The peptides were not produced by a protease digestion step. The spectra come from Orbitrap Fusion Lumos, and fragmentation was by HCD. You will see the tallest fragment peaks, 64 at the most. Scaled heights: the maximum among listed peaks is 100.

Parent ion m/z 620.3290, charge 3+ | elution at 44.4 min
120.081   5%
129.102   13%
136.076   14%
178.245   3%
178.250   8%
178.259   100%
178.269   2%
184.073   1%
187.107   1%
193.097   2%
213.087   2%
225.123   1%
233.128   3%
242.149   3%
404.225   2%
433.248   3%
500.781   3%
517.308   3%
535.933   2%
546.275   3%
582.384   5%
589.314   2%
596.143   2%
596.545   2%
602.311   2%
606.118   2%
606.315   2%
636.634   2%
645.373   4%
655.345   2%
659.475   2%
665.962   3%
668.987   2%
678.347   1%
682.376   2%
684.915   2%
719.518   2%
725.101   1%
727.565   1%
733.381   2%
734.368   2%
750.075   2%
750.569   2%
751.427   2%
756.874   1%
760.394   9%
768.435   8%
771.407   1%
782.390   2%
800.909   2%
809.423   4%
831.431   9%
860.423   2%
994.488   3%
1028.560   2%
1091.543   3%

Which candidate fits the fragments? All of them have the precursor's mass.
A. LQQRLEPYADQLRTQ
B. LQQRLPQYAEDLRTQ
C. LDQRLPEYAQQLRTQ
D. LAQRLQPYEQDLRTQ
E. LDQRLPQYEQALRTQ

A, sequence LQQRLEPYADQLRTQ. Tally of matched b and y ions: 13 for A, 4 for B, 3 for C, 4 for D and 2 for E.

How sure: 99%
Interpreted peaks: 136.08 Y immonium; 225.12 b2-NH3; 242.15 b2; 404.23 y3; 433.25 b7++; 517.31 y4; 546.28 y9++; 645.37 y5; 760.39 y6; 768.44 b6; 800.91 y13-NH3++; 809.42 y13++; 831.43 y7; 994.49 y8; 1028.56 b8; 1091.54 y9